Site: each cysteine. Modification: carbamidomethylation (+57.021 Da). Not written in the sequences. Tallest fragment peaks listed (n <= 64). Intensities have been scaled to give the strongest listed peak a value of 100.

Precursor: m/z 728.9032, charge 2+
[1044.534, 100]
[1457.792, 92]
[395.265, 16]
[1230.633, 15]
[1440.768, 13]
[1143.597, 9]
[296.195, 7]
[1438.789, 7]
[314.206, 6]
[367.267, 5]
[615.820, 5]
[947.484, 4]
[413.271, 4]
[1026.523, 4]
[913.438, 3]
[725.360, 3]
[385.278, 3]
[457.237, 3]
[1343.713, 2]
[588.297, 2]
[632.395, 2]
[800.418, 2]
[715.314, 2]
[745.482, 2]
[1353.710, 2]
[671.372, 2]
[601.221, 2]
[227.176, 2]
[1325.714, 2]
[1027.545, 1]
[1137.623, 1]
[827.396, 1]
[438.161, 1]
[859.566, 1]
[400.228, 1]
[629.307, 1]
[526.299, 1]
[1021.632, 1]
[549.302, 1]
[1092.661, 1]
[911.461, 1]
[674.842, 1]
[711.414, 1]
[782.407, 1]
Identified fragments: y4 457.237 | y5 671.372 | y6 800.418 | y7 947.484 | y8 1044.534 | y9 1143.597 | y10 1230.633 | y10++ 615.820 | y11 1343.713 | b2 227.176 | b3 314.206 | b4 413.271 | b9 1137.623 | b11 1325.714 | y6-H2O 782.407 | y8-H2O 1026.523 | b3-H2O 296.195 | b4-H2O 395.265 | a4 385.278 | int. PFEK(+86.04) 588.297 | int. PFEK(+86.04)H 725.360
Potential peptides: {"LLSVPFEK(+86.04)HSTL": 0.90}
Mods: hydroxyisobutyrylation on K8
Molecular formula: C68H109N15O20
Calculated monoisotopic mass: 1455.7973 Da
Mass error: -3.8 ppm
Matched intensity: 57%
Backbone bonds with an ion: 10 of 11
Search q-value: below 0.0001
Protein's organism: Mus musculus
Measured neutral mass: 1455.792 Da
Order not fixed by the main ion series: S10-T11

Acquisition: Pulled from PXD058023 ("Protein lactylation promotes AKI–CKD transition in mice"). The specimen is from Mus musculus. Digestion protease: trypsin. Note that the instrument was timsTOF Pro. Charge deconvolution was applied to those fragments whose charge was readable.